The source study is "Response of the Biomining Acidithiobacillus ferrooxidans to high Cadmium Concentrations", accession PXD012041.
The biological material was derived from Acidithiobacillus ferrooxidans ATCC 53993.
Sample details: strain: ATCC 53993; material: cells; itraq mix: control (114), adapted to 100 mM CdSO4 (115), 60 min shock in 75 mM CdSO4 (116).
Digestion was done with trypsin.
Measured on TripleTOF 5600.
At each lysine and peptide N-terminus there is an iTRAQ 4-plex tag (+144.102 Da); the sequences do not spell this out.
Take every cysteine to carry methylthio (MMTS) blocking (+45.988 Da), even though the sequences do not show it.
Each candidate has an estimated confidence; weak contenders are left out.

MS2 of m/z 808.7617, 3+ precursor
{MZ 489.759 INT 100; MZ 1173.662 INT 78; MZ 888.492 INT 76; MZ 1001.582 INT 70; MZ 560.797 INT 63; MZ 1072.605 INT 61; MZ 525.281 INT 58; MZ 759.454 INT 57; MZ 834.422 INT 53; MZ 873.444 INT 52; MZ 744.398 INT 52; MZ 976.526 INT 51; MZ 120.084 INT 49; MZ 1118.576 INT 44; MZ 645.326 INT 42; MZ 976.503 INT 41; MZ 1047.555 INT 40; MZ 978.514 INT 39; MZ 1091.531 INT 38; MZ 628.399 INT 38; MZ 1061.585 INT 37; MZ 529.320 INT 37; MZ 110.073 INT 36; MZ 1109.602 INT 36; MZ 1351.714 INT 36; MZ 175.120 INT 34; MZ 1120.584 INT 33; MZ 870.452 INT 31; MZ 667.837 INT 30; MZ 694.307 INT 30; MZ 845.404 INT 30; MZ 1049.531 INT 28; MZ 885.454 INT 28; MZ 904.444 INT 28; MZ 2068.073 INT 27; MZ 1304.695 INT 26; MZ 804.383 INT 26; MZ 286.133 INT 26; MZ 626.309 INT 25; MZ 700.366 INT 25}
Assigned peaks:
y1 +R 175.12
y5 628.40
y6 +M 759.45
y7 +E 888.49
y8 +L 1001.58
y9 +A 1072.61
y10 +T 1173.66
y11 +M 1304.70
b7 978.51
b7^2 489.76
b8^2 +A 525.28
b9 +A 1120.58
b9^2 560.80
b10^2 +M 626.31
b11-H2O^2 667.84
Plausible peptides: {"AGNKGFDAAMTALEMVQLLR": "good, 90%"}
Mods: only the fixed ones; Mass error: -11.4 ppm; Cleavages seen: 10 of 19; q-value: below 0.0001; Source protein: 6,7-dimethyl-8-ribityllumazine synthase (ribH, B5ELV8); Location: 133-152; Neutral mass: 2423.263 Da; Residues the ladder does not order: A1-D7, V16-L19